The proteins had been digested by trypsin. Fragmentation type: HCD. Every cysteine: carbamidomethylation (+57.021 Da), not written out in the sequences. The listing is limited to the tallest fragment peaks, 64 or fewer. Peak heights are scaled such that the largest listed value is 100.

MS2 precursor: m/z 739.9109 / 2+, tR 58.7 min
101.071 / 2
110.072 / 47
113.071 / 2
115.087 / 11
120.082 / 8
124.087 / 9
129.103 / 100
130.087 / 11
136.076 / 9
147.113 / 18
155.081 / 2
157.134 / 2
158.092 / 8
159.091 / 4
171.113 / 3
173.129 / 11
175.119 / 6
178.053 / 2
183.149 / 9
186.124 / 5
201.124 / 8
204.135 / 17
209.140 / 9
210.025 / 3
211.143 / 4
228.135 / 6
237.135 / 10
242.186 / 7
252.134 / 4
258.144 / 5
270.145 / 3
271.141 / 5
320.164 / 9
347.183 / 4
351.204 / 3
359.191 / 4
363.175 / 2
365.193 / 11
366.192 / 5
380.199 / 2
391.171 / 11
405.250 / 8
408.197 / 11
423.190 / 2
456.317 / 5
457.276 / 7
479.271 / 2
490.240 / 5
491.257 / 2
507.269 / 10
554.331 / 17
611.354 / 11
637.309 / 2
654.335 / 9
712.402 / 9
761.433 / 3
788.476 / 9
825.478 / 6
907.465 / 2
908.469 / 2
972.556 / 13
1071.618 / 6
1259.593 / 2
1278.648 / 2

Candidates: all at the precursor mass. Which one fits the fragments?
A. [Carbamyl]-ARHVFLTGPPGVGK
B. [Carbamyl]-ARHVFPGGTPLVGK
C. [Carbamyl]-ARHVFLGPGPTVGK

A, namely [Carbamyl]-ARHVFLTGPPGVGK. Tally of matched b and y ions: 11 for A, 7 for B and 8 for C.

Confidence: 90%
Labelled peaks: immonium H (110.072) | immonium F (120.082) | y1-H2O+ (129.103) | y1-NH3+ (130.087) | y1+ (147.113) | y2-H2O+ (186.124) | y2+ (204.135) | internal-GPP (252.134) | internal-PPGV (351.204) | y5+ (457.276) | b4+ (507.269) | y6+ (554.331) | y7+ (611.354) | b5-NH3+ (637.309) | b5+ (654.335) | y8+ (712.402) | y9+ (825.478) | b8-NH3+ (908.469) | y10+ (972.556) | y11+ (1071.618)